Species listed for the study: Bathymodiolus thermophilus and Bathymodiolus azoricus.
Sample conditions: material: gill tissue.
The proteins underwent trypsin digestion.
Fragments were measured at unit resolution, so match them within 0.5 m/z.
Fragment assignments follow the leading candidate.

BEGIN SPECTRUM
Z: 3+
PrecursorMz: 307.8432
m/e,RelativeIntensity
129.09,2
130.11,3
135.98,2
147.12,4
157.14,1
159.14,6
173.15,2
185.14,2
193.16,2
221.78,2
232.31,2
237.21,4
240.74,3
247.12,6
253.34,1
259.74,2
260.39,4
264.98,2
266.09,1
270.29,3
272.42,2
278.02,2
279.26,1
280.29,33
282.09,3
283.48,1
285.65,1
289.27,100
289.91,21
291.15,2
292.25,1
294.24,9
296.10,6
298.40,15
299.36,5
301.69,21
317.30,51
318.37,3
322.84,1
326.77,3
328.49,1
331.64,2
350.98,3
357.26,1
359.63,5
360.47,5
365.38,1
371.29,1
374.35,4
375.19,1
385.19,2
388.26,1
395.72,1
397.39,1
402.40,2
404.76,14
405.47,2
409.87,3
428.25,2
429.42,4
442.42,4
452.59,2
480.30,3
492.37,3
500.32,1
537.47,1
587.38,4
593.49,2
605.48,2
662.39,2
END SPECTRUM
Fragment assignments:
147.12,y(1)
221.78,b(4)²⁺
240.74,y(4)²⁺
260.39,y(2)
270.29,b(2)
294.24,b(5)-H2O²⁺
317.30,y(3)
326.77,y(6)²⁺
385.19,b(3)
404.76,y(7)²⁺
442.42,b(4)
480.30,y(4)
605.48,b(5)
First choice: LRDGYGLK - 99%
Modified residues: none
Molecular formula: C41H68N12O12
Theoretical neutral mass: 920.5080 Da
Mass error: -0.2 ppm
Bonds covered: 7 of 7
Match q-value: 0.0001